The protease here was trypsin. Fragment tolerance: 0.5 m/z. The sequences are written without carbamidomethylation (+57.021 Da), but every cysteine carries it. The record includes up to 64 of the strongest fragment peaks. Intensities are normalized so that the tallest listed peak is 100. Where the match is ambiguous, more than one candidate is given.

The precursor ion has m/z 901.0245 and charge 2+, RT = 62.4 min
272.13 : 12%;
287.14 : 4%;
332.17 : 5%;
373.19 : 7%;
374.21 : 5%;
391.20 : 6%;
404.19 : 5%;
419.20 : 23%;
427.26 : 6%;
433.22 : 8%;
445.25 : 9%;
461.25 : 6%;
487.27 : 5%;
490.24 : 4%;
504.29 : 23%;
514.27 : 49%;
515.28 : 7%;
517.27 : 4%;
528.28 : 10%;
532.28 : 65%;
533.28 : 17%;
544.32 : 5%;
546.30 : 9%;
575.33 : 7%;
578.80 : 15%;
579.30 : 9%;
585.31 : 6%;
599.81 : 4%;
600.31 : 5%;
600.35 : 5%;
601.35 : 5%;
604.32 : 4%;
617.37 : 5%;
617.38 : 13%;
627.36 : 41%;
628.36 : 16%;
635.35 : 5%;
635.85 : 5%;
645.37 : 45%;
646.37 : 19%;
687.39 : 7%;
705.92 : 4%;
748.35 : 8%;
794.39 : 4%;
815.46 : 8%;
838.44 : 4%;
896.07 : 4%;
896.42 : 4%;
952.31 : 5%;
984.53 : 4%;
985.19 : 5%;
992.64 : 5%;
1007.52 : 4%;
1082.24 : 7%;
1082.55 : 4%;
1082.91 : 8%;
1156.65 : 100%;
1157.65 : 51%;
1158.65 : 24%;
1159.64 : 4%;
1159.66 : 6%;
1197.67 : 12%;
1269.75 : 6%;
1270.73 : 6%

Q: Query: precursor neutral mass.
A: 1800.034 Da, the result of (m/z minus 1.00728) times 2.

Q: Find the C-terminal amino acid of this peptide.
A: That is arginine (R).

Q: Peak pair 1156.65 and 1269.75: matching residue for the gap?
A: The peaks are 113.10 apart, matching leucine or isoleucine (L/I) with residue mass 113.08.

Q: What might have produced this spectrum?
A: TVAFLIPMIQGILTQR [0.99]

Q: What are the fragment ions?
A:
272.13 b3
391.20 a4
404.19 y3
419.20 b4
504.29 a5
514.27 b5-H2O
517.27 y4
532.28 b5
533.28 b5 isotope
578.80 y10++
617.38 a6
627.36 b6-H2O
628.36 b6-H2O isotope
635.35 y11++
645.37 b6
646.37 b6 isotope
687.39 y6
815.46 y7
1156.65 y10
1157.65 y10 isotope
1269.75 y11

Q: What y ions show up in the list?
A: y3, y4, y6, y7, y10 and y11.

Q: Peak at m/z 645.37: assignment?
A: At m/z 645.37: b6, corresponding to the first 6 residues (TVAFLI), charge 1+.

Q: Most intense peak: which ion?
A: Ion: y10. m/z: 1156.65. Corresponds to the last 10 residues (PMIQGILTQR), charge 1+.

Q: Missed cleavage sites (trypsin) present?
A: It has none.